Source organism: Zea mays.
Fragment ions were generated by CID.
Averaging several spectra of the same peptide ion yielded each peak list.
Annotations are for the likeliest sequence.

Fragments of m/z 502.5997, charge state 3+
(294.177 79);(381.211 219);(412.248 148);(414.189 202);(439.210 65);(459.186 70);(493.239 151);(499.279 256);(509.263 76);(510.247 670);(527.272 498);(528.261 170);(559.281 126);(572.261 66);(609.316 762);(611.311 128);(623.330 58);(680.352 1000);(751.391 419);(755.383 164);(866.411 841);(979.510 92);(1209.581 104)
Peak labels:
mz,ion
294.18,y2
381.21,y3
510.25,y4
609.32,y5
680.35,y6
751.39,y7
866.41,y8
979.51,y9
412.25,b4
527.27,b5
755.38,b7
509.26,b5-H2O
623.33,b6-NH3
499.28,a5
414.19,int ALND
Best candidate: IALNDIDAAVESFK
Match confidence: confident
Other candidates: none found
Formula: C67H108N16O23
Calculated mass: 1504.7773 Da
Share of listed intensity explained: 86%
Residues whose order the peaks leave open: I1-N4, F13-K14